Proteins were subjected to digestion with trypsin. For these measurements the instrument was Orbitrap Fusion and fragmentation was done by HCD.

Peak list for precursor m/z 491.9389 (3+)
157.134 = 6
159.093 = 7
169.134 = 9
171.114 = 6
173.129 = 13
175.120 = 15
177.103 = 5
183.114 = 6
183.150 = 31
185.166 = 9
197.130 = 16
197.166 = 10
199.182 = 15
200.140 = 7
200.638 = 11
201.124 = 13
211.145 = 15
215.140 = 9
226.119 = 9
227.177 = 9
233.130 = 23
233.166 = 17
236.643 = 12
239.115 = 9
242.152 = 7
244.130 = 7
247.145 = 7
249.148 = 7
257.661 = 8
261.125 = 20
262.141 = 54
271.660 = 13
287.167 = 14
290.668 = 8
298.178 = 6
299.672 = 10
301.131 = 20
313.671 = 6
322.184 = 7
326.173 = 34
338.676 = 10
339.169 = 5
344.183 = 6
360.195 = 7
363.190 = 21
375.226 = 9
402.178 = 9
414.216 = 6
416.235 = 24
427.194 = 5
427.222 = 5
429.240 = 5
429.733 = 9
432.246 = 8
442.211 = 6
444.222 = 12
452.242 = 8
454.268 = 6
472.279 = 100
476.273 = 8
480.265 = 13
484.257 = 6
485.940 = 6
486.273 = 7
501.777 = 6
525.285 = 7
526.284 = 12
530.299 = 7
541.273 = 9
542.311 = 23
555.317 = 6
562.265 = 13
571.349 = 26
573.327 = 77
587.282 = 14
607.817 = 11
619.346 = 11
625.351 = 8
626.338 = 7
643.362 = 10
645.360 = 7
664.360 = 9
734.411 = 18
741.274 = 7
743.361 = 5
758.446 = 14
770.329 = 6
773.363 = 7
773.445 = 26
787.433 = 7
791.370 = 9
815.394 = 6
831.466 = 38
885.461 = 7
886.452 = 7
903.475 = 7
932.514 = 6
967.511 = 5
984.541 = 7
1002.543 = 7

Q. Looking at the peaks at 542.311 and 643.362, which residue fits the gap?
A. The gap amounts to 101.051; the matching residue is threonine (T) at residue mass 101.048.

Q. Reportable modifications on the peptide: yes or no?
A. No modifications to list.

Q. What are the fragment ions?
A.
* 236.643 = y(4)++
* 244.130 = y(2)-H2O
* 262.141 = y(2)
* 271.660 = b(4)++
* 313.671 = b(5)-NH3++
* 322.184 = b(5)++
* 326.173 = int(PID)
* 360.195 = int(PYV)
* 375.226 = y(3)
* 402.178 = int(YHT)
* 414.216 = int(IYH)
* 416.235 = y(7)++
* 452.242 = b(7)++
* 454.268 = y(4)-H2O
* 472.279 = y(4)
* 485.940 = prec-H2O+++
* 486.273 = prec-NH3+++
* 501.777 = b(8)++
* 525.285 = b(4)-NH3
* 526.284 = y(9)-H2O++
* 542.311 = b(4)
* 571.349 = y(5)
* 607.817 = y(10)-H2O++
* 625.351 = b(5)-H2O
* 626.338 = b(5)-NH3
* 643.362 = b(5)
* 664.360 = b(11)++
* 734.411 = y(6)
* 831.466 = y(7)
* 885.461 = b(7)-H2O
* 886.452 = b(7)-NH3
* 903.475 = b(7)
* 932.514 = y(8)
* 984.541 = b(8)-H2O
* 1002.543 = b(8)

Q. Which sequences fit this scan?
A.
- KIYHTPYVPIDK	0.99

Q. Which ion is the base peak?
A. Identity of m/z 472.279: y(4) - the last 4 residues (PIDK), charge 1+.

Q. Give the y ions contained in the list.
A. y2, y3, y4, y5, y6, y7 and y8.

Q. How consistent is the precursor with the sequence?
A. Calculated m/z 491.9415 implies an error of -5.3 ppm.